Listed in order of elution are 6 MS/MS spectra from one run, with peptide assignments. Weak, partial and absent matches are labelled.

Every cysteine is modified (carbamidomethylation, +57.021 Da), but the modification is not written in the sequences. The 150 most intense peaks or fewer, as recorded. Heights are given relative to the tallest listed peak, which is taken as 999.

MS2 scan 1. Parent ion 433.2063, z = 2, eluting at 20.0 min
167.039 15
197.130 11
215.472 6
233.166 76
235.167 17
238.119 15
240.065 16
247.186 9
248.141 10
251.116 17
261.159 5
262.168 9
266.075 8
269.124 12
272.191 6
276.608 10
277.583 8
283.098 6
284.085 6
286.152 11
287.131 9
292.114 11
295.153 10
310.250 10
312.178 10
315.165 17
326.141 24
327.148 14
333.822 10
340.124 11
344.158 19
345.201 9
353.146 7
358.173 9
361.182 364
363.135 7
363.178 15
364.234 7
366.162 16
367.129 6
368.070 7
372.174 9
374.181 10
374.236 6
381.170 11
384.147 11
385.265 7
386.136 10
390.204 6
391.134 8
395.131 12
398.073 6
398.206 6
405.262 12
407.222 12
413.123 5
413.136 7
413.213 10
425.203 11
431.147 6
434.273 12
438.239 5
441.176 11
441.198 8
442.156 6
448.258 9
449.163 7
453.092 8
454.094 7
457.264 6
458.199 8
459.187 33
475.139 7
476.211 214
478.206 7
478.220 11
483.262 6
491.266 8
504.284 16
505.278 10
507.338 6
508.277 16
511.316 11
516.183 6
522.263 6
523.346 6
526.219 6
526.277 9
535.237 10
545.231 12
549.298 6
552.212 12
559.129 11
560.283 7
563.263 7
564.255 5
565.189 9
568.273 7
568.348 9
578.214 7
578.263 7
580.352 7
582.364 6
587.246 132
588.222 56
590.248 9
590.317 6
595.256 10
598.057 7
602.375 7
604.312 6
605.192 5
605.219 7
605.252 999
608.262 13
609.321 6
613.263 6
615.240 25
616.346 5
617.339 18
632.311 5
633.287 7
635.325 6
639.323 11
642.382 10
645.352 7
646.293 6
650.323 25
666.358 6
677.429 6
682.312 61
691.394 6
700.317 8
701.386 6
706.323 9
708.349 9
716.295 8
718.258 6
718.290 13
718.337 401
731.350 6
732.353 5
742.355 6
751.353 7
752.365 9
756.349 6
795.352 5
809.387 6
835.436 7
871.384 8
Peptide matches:
#1 FLEDGER (firm, 99%)
Assignments:
y3 361.182
y4 476.211
y5 605.252
y6 718.337
b2 261.159
b3 390.204
y2-18 286.152
y2-17 287.131
y3-17 344.158
y4-18 458.199
y4-17 459.187
y5-18 587.246
y5-17 588.222
y6-18 700.317
a2 233.166

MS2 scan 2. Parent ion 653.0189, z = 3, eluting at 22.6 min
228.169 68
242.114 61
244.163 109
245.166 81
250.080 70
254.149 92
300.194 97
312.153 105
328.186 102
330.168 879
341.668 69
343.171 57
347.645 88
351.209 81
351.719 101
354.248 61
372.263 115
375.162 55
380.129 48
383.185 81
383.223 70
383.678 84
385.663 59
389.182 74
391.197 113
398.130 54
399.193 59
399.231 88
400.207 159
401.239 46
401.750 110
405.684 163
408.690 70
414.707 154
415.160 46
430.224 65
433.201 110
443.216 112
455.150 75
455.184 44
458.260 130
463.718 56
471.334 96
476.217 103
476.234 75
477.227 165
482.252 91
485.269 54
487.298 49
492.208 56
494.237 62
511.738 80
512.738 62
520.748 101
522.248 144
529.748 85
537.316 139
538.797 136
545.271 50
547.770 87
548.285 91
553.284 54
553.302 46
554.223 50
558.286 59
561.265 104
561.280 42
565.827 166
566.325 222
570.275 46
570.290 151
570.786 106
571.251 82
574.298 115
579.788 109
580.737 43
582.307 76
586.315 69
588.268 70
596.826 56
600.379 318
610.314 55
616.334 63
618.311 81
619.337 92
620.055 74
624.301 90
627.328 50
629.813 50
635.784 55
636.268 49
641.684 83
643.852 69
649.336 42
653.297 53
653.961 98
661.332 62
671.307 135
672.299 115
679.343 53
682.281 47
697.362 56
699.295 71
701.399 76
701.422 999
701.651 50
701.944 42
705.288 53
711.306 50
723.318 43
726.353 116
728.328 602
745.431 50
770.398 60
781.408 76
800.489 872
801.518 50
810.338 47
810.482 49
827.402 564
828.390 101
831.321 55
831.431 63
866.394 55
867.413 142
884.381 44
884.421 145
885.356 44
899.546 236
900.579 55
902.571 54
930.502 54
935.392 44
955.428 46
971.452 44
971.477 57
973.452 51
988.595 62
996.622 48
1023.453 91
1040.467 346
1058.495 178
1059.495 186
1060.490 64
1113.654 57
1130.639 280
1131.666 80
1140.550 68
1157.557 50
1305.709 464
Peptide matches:
#1 KQGGQGN[Deamidated]GVGSSVVTEVKPK (fair, 75%)
#2 KQ[Deamidated]GGQGNGVGSSVVTEVKPK (speculative, 10%)
#3 KQGGQ[Deamidated]GNGVGSSVVTEVKPK (speculative, 10%)
Assignments (best match):
y2 244.163
y3 372.263
y4 471.334
y5 600.379
y6 701.422
y6^2 351.209
y7 800.489
y8 899.546
y10^2 537.316
y11 1130.639
y11^2 565.827
b7 671.307
b8 728.328
b9 827.402
b10 884.421
b11 971.452
b12 1058.495
b12^2 529.748
b13 1157.557
b15^2 679.343
y3-18 354.248
b8-17 711.306
b9-17^2 405.684
b10-17 867.413
b11-18^2 477.227
b12-18 1040.467
b12-18^2 520.748
b13-17 1140.550
b13-18^2 570.275
int VK 228.169
int VVT 300.194
int VTE 330.168
int TEVK 458.260
y11^2+i 566.325
b12+i 1059.495
b12+2i 1060.490

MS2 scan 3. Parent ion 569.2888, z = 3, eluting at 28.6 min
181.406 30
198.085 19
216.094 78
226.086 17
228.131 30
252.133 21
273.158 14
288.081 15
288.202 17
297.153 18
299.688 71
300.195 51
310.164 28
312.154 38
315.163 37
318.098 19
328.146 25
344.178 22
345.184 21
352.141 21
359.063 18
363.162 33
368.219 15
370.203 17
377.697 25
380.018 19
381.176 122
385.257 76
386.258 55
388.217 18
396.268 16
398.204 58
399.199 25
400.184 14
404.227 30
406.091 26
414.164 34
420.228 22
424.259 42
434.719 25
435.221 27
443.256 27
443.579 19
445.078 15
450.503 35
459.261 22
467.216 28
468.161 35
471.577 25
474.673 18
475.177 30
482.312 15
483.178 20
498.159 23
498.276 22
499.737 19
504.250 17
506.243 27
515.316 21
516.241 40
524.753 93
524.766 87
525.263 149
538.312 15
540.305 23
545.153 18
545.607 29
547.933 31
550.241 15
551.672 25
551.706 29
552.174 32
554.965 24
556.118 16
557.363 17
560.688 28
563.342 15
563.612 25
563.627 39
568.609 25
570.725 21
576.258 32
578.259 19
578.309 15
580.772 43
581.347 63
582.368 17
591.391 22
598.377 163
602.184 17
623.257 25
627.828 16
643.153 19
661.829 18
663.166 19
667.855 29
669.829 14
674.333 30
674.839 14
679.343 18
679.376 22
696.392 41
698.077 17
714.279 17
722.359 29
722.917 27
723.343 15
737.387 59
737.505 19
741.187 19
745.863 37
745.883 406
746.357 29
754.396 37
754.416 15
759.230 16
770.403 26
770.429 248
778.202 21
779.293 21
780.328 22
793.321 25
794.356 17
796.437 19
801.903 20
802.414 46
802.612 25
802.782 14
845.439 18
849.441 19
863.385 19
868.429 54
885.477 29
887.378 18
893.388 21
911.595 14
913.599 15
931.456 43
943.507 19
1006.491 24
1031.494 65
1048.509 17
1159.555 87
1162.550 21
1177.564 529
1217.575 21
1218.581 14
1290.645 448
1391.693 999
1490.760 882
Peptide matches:
#1 SQVTLEYDGN[Deamidated]GRPLR (firm, 99%)
Assignments:
y2 288.202
y3 385.257
y5 598.377
y5^2 299.688
y7 770.429
y9 1048.509
y9^2 524.766
y10 1177.564
y11 1290.645
y12 1391.693
y13 1490.760
y13^2 745.883
b2 216.094
b3 315.163
y5-17 581.347
y6-17 696.392
y8-17 868.429
y8-17^2 434.719
y9-17 1031.494
y9-17^2 516.241
y10-18 1159.555
y10-17^2 580.772
b2-18 198.085
b3-18 297.153
b4-18 398.204
p-17^3 563.612
int DGN[Deamidated] 288.081
y8-17^2+i 435.221

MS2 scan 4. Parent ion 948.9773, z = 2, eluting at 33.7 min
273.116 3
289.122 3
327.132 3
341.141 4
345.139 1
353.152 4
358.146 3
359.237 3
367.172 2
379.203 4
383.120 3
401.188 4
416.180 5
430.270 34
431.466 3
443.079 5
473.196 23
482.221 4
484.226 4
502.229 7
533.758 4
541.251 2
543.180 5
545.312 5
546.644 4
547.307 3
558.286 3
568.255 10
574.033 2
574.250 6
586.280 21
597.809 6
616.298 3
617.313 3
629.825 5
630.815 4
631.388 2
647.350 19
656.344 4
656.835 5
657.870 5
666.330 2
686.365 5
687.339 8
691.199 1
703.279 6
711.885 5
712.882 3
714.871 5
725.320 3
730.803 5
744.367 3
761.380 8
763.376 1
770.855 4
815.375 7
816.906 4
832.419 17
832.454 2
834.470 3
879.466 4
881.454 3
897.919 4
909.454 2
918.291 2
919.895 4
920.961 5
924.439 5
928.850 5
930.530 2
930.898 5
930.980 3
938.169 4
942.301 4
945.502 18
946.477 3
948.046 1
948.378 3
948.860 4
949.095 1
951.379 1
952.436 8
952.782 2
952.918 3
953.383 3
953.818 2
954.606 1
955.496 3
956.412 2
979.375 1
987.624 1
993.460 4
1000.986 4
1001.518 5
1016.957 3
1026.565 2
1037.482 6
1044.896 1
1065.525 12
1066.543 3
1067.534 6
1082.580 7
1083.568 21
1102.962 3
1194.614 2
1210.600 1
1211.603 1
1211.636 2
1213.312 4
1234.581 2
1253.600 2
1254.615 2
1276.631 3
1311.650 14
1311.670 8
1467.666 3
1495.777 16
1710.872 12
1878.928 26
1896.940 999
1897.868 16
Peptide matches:
#1 GESQAITQHLADTDALAR (good, 90%)
Assignments:
y3 359.237
y4 430.270
y5 545.312
y7 761.380
y8 832.419
y9 945.502
y11 1210.600
y12 1311.650
y12^2 656.344
y14 1495.777
y16 1710.872
b5 473.196
b6 586.280
b7 687.339
b8 815.375
b9 952.436
b10 1065.525
b14 1467.666
b12-17 1234.581
b14-18^2 725.320
a6 558.286
p 1896.940
y11+i 1211.603

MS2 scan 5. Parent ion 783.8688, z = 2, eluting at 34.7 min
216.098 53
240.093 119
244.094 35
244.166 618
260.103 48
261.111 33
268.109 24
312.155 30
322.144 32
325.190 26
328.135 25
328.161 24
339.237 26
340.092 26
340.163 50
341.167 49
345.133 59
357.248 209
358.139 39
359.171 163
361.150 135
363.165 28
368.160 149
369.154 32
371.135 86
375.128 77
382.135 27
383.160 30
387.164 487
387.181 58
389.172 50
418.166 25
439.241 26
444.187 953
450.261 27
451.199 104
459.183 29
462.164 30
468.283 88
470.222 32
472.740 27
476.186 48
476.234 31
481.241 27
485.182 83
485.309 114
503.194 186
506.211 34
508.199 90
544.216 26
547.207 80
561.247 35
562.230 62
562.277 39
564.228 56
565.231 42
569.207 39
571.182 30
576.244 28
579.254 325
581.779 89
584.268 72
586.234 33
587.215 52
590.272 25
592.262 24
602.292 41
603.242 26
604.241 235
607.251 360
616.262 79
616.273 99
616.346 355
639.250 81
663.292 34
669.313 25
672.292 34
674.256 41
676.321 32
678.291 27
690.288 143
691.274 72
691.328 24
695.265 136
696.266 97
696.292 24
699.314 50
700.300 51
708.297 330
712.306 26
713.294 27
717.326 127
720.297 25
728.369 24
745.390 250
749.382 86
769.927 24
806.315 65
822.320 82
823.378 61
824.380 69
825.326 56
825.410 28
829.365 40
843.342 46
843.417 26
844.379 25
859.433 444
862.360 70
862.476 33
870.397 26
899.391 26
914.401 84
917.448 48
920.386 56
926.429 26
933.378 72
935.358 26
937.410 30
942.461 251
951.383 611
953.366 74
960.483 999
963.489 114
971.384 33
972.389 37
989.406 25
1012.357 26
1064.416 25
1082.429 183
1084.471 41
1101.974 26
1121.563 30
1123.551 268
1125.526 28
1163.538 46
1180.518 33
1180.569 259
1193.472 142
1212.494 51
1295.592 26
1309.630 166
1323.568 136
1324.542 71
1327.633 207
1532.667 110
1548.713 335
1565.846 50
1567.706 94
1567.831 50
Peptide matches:
#1 [Glu->pyro-Glu]-EQFGYTNEMQIPK (fair, 75%)
#2 another sequence or form (speculative, 25%)
Assignments:
y2 244.166
y3 357.248
y4 485.309
y5 616.346
y6 745.390
y7 859.433
y8 960.483
y9 1123.551
y9^2 562.277
y10 1180.569
y11 1327.633
b2 240.093
b3 387.164
b4 444.187
b5 607.251
b6 708.297
b8 951.383
b9 1082.429
b11 1323.568
y3-18 339.237
y4-17 468.283
y6-17 728.369
y8-18 942.461
y10-17 1163.538
y10-18^2 581.779
y11-18 1309.630
b3-18 369.154
b6-18 690.288
b6-17 691.274
b8-18 933.378
b9-18 1064.416
b10-17 1193.472
a3 359.171
a5 579.254
int TN 216.098
int NE 244.094
int FGY 368.160
int NEMQ 503.194
int YTNE 508.199

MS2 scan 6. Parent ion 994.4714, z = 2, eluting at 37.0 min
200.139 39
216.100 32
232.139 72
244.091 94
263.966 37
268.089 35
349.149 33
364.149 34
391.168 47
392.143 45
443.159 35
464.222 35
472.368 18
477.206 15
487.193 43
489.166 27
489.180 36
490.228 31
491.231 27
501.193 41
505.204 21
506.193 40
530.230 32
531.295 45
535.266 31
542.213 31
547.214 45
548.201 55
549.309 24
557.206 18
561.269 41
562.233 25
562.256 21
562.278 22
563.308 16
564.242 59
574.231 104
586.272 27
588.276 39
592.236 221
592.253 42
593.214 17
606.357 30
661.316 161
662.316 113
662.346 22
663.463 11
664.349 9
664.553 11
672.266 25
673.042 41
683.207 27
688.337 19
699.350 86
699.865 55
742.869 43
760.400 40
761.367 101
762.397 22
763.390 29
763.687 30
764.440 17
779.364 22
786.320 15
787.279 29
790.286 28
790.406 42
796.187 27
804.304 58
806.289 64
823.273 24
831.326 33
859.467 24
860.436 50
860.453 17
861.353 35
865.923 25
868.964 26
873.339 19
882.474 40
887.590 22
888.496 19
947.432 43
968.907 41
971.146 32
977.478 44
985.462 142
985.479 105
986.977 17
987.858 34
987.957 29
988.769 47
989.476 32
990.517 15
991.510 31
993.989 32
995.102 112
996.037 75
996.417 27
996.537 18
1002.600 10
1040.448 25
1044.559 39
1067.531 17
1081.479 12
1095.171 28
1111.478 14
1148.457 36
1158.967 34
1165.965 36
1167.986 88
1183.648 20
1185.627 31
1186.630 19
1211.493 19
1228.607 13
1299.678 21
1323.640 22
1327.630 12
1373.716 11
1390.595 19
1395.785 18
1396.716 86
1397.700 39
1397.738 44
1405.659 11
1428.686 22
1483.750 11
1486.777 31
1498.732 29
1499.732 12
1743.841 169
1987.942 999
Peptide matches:
#1 NEFNSPDPVQVVTAEQ[Deamidated]GR (fair, 75%)
#2 NEFNSPDPVQ[Deamidated]VVTAEQGR (speculative, 15%)
Assignments (best match):
y2 232.139
y4 490.228
y5 561.269
y7 761.367
y8 860.436
y12 1299.678
y13 1396.716
y14 1483.750
b2 244.091
b3 391.168
b4 505.204
b5 592.236
b7 804.304
b14 1498.732
b4-18 487.193
b5-18 574.231
b6-17 672.266
b7-18 786.320
b7-17 787.279
b10-17 1111.478
a2 216.100
a4 477.206
a5 564.242
p-18^2 985.462
p 1987.942
int FNS 349.149
b14+i 1499.732

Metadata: Sample species: Caulobacter vibrioides NA1000. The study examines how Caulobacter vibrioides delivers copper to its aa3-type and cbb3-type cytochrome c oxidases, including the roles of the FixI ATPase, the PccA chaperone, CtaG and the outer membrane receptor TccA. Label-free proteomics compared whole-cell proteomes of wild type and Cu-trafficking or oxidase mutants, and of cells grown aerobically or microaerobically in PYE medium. Sample conditions: strain: NA1000; material: whole cells. Peptides were generated by digestion with trypsin. Run on timsTOF Pro.